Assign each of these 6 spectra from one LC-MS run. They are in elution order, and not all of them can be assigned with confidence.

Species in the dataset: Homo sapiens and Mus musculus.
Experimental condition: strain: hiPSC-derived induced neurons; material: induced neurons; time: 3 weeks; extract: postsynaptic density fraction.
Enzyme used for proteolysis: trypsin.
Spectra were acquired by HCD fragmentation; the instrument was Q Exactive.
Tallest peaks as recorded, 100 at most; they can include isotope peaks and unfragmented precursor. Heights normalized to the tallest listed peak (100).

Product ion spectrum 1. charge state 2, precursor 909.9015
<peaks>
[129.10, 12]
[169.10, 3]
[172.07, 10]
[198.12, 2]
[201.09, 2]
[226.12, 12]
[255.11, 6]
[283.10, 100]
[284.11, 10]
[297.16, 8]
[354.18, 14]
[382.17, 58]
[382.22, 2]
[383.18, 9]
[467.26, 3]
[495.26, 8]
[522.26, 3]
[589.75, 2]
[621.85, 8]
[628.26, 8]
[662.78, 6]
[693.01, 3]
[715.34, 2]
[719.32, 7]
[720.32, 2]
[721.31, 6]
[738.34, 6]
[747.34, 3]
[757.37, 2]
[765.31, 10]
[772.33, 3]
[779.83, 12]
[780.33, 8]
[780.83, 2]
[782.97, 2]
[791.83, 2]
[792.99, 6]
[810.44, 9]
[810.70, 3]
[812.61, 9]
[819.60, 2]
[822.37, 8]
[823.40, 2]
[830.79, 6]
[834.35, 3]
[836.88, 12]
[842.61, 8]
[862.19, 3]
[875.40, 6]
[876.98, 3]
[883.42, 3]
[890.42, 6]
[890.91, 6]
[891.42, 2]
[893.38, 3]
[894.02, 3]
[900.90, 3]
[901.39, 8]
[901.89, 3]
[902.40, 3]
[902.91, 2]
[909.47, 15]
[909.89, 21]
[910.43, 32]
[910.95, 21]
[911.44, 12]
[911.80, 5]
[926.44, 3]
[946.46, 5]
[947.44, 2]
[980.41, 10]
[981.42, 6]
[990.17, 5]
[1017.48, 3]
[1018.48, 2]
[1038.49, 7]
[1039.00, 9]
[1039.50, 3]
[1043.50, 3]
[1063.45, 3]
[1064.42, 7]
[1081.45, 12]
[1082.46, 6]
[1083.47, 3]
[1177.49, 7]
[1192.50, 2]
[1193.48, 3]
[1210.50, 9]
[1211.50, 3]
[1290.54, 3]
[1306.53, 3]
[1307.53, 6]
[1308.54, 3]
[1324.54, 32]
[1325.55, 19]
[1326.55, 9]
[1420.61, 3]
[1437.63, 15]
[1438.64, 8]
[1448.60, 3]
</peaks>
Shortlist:
  D[Dehydrated]GQVINETSQHHDDLE, probability 85%
  none of these, probability 15%
Modifications: dehydration on D1; Observed mass: 1817.788 Da
Fragment annotation: a3 255.11; b3 283.10; b3 M+1 284.11; a4 354.18; b4 382.17; b4 M+1 383.18; a5 467.26; b5 495.26; y5 628.26; y11²⁺ 662.78; y12²⁺ 719.32; b7-NH3 721.31; b7 738.34; b14²⁺ 779.83; b14²⁺ M+1 780.33; b8-NH3 822.37; y7 893.38; p-H2O²⁺ 900.90; p-NH3²⁺ 901.39; p-NH3²⁺ M+1 901.89; p²⁺ 909.89; y8 980.41; y9-H2O 1063.45; y9 1081.45; y9 M+1 1082.46; y9 M+2 1083.47; y10 1210.50; y10 M+1 1211.50; y11-H2O 1306.53; y11 1324.54; y11 M+1 1325.55; y11 M+2 1326.55; y12 1437.63; y12 M+1 1438.64

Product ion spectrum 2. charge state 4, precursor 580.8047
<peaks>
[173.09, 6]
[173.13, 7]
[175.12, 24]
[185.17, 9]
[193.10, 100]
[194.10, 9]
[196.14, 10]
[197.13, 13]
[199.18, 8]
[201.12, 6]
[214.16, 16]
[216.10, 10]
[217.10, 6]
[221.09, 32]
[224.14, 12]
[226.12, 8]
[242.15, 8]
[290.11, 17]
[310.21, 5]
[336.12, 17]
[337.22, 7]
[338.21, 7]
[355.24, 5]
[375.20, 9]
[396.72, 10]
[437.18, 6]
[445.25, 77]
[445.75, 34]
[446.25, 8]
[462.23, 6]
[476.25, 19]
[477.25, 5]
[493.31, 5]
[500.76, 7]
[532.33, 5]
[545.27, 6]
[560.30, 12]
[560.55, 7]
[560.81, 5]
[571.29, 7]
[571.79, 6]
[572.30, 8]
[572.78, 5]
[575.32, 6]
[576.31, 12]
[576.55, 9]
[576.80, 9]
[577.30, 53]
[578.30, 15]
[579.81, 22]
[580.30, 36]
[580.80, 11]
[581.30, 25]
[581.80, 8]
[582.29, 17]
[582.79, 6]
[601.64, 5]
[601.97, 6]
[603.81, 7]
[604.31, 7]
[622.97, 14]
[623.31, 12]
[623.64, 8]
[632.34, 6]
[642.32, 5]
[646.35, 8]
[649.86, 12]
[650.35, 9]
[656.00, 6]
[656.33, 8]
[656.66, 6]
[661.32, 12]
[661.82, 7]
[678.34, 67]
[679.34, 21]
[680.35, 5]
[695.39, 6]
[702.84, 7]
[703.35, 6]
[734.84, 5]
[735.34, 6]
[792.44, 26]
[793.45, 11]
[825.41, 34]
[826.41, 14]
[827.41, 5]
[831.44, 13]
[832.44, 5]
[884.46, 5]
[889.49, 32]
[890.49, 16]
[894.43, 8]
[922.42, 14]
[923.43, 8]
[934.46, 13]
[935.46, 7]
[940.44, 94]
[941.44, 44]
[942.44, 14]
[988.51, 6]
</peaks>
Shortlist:
  QLIVGVNKM[Oxidation]DSTEPPYSQK[Methyl]R, probability 85%
  none of these, probability 15%
Modifications: oxidation on M9 and methylation on K19; Observed mass: 2319.190 Da
Fragment annotation: y1 175.12; a2 214.16; b2-H2O 224.14; b2 242.15; b3-H2O 337.22; b3-NH3 338.21; b3 355.24; y6²⁺ 396.72; y7²⁺ 445.25; y7²⁺ M+1 445.75; y7²⁺ M+2 446.25; b5-H2O 493.31; y8-H2O²⁺ 500.76; y4 532.33; y9²⁺ 560.30; y9²⁺ M+1 560.81; p-H2O⁴⁺ 576.31; p-NH3⁴⁺ 576.55; p-NH3⁴⁺ M+1 576.80; y10²⁺ 603.81; y10²⁺ M+1 604.31; y16³⁺ 622.97; y16³⁺ M+1 623.31; y16³⁺ M+2 623.64; y17³⁺ 656.00; y17³⁺ M+1 656.33; y17³⁺ M+2 656.66; y11²⁺ 661.32; y11²⁺ M+1 661.82; y5 695.39; y12-CH4SO²⁺ 702.84; y12-CH4SO²⁺ M+1 703.35; y12²⁺ 734.84; y12²⁺ M+1 735.34; y6 792.44; y6 M+1 793.45; y7 889.49; y7 M+1 890.49

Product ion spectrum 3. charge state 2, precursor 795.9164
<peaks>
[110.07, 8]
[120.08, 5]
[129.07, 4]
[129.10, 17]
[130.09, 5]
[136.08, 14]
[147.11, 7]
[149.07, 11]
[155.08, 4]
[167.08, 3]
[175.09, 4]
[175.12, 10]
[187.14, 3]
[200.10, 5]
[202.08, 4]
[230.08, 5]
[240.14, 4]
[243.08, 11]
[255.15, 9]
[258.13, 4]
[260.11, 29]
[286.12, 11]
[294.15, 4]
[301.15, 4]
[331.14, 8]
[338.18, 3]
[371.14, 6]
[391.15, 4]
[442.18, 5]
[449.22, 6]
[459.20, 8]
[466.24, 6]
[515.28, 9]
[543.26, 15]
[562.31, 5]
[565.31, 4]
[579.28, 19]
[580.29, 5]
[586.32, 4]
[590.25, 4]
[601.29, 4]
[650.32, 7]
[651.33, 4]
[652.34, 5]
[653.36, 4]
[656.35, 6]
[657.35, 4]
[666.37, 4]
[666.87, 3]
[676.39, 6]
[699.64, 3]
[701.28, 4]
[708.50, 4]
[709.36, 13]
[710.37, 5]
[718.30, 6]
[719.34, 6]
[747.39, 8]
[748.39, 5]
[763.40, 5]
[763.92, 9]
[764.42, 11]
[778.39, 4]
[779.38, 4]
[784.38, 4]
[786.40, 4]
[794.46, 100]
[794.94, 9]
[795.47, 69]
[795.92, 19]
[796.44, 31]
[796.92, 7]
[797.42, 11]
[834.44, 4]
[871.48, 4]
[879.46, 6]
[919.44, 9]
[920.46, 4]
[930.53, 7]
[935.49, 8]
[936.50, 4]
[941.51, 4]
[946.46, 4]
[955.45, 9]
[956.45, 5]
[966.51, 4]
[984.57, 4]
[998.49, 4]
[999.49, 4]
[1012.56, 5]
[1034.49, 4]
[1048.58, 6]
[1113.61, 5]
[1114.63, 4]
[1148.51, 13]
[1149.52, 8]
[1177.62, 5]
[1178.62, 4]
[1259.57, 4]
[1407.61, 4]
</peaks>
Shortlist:
  [Delta:H(2)C(2)]-MQKEITALAPSTM[Oxidation]K, probability 85%
  none of these, probability 15%
Modifications: an acetaldehyde adduct on the N-terminus and oxidation on M13; Observed mass: 1589.818 Da
Fragment annotation: y1-H2O 129.10; y1-NH3 130.09; y1 147.11; a2 258.13; b2 286.12; y2 294.15; y5-CH4SO 515.28; b4 543.26; y5 579.28; y5 M+1 580.29; y6-CH4SO 586.32; y6 650.32; y6 M+1 651.33; y12²⁺ 653.36; b5 656.35; b5 M+1 657.35; y7 763.40; p-CH4SO²⁺ 763.92; p-CH4SO²⁺ M+1 764.42; p²⁺ 795.92; y8 834.44; y9 935.49; y9 M+1 936.50; b8 941.51; y10-CH4SO 984.57; b9 1012.56; y10 1048.58; y11-CH4SO 1113.61; y11-CH4SO M+1 1114.63; y11 1177.62; y11 M+1 1178.62

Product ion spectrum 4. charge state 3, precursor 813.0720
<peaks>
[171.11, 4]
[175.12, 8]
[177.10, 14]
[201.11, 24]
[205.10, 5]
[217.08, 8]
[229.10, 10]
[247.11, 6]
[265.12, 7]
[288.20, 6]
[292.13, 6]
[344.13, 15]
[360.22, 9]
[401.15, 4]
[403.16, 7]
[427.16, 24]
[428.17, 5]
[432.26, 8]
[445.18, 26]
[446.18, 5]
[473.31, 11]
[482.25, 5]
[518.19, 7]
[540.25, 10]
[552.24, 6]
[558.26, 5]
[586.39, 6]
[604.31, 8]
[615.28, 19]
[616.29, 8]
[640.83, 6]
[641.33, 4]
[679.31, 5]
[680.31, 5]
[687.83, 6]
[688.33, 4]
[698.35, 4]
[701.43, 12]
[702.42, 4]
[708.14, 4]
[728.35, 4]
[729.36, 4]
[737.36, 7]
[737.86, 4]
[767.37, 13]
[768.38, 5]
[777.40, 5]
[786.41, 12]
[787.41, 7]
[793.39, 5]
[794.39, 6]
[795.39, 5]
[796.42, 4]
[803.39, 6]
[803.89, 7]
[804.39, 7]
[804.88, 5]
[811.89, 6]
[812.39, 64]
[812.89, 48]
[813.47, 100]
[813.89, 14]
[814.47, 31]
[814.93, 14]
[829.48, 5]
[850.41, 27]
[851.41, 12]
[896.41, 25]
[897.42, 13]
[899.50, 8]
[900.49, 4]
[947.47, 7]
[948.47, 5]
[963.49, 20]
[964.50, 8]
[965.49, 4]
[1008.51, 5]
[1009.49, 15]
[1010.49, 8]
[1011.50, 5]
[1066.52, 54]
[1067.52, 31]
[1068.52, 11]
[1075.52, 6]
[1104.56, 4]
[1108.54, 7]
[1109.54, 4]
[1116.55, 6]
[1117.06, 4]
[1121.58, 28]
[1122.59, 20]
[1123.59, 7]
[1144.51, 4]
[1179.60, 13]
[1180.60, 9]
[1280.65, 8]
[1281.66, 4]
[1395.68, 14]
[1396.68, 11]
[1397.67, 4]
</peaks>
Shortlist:
  GFSEEQLRQGQNVIGLQM[Oxidation]GSNK as its M+1 isotope, probability 99%
Modifications: oxidation on M18; Observed mass: 2436.194 Da (M+1 peak)
Fragment annotation: a2 177.10; b2 205.10; b3 292.13; b4-H2O 403.16; y9²⁺ 482.25; y5 552.24; b10-NH3²⁺ 558.26; b12-NH3²⁺ 679.31; y6 680.31; b12²⁺ 687.83; b12²⁺ M+1 688.33; b13-H2O²⁺ 728.35; b13²⁺ 737.36; b13²⁺ M+1 737.86; y8-CH4SO 786.41; y8-CH4SO M+1 787.41; y7 793.39; y7 M+1 794.39; y7 M+2 795.39; y8 850.41; y8 M+1 851.41; y9-CH4SO 899.50; b8 947.47; b8 M+1 948.47; y9 963.49; y9 M+1 964.50; y18²⁺ 1008.51; b9 1075.52; y20²⁺ 1116.55; y20²⁺ M+1 1117.06

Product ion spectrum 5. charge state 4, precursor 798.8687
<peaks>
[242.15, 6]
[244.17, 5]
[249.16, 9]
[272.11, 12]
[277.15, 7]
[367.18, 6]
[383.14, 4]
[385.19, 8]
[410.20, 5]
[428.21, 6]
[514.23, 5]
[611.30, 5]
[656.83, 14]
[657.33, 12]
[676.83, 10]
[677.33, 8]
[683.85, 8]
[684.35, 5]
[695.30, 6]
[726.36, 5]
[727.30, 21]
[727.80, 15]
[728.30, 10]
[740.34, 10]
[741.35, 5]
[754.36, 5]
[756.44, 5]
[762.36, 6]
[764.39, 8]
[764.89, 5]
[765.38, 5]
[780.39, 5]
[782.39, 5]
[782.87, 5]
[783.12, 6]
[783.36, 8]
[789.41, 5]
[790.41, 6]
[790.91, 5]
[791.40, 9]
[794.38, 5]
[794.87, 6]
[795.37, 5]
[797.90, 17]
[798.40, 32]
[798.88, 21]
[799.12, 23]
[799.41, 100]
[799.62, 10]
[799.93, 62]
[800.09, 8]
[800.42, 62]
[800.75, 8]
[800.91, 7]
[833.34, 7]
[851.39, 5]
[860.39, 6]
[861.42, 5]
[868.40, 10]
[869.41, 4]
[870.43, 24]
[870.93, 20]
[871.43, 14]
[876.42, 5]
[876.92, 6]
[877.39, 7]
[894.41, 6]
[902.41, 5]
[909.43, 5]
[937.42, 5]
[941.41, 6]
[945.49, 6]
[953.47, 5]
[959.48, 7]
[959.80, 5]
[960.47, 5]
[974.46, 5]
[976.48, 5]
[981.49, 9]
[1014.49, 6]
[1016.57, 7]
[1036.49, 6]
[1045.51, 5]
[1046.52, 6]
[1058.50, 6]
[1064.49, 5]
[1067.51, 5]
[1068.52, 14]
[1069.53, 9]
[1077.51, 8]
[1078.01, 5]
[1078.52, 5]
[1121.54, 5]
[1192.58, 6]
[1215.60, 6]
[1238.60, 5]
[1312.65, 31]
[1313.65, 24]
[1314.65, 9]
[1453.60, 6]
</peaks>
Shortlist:
  C[Pyro-carbamidomethyl]KLEEM[Oxidation]GFKDTDPDSKPFSLQETYEAK, probability 75%
  none of these, probability 25%
Observed mass: 3191.446 Da
Fragment annotation: b2 272.11; b3-H2O 367.18; b3 385.19; int(PDSK) 428.21; b4 514.23; y5 611.30; y11²⁺ 656.83; y11²⁺ M+1 657.33; b12²⁺ 727.30; b12²⁺ M+1 727.80; b12²⁺ M+2 728.30; y6 740.34; y6 M+1 741.35; y13²⁺ 764.39; y13²⁺ M+1 764.89; p-CH4SO⁴⁺ 782.87; p-CH4SO⁴⁺ M+1 783.12; p-H2O⁴⁺ 794.38; b14²⁺ 833.34; y7-NH3 851.39; y15-H2O²⁺ 861.42; y7 868.40; y7 M+1 869.41; y15²⁺ 870.43; y15²⁺ M+1 870.93; y15²⁺ M+2 871.43; y25³⁺ 974.46; y8 981.49; b9-CH4SO 1058.50; y9 1068.52; y9 M+1 1069.53; y10 1215.60; y11 1312.65; y11 M+1 1313.65; y11 M+2 1314.65; b12 1453.60

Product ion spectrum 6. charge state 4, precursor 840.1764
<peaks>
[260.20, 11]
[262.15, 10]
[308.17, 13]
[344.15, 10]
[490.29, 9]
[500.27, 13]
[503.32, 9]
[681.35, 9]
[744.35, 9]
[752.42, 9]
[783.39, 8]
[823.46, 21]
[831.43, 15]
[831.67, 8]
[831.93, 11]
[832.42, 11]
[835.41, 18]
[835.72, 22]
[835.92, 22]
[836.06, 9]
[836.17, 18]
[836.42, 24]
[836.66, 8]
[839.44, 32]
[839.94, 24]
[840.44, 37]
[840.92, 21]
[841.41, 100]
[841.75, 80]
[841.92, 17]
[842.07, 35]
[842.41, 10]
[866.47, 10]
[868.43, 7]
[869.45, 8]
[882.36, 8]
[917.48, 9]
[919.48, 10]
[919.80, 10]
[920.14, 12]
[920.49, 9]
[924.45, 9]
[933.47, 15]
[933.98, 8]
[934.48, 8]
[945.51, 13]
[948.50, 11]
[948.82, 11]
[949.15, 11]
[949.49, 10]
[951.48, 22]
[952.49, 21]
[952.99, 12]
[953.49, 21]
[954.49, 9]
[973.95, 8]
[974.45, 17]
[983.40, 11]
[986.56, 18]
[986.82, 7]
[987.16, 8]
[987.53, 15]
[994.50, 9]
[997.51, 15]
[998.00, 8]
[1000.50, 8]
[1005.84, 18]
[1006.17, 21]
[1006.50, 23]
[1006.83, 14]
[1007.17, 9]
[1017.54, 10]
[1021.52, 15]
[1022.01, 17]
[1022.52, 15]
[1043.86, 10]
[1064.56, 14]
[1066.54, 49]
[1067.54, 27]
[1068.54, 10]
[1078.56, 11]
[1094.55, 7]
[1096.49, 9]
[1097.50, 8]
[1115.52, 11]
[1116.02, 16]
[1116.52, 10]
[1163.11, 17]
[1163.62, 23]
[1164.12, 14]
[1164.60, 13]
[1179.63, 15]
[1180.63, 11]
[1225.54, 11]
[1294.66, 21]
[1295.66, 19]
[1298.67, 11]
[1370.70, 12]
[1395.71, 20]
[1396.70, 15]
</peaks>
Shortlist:
  QTIGN[Deamidated]SC[Carbamidomethyl]GTIGLIHAVANNQDKLGFEDGSVLK, probability 45%
  Q[Deamidated]TIGNSC[Carbamidomethyl]GTIGLIHAVANNQDKLGFEDGSVLK, probability 40%
  none of these, probability 15%
Observed mass: 3356.676 Da
Fragment annotation under the best match: y2 260.20; int(HAV) 308.17; y5 503.32; y19³⁺ 681.35; y15²⁺ 832.42; p-NH3⁴⁺ 835.92; p-NH3⁴⁺ M+1 836.17; p-NH3⁴⁺ M+2 836.42; p-NH3⁴⁺ M+3 836.66; y17²⁺ 917.48; y26³⁺ 919.48; y26³⁺ M+1 919.80; y26³⁺ M+2 920.14; y9-H2O 933.47; y9-H2O M+1 934.48; y27³⁺ 948.50; y9 951.48; y9 M+1 952.49; y9 M+2 953.49; y28³⁺ 986.82; y28³⁺ M+1 987.16; y29³⁺ 1005.84; y29³⁺ M+1 1006.17; y29³⁺ M+2 1006.50; y29³⁺ M+3 1006.83; y19²⁺ 1021.52; y10 1064.56; y22²⁺ 1163.11; y22²⁺ M+1 1163.62; y22²⁺ M+2 1164.12; y25²⁺ 1298.67; b26²⁺ 1370.70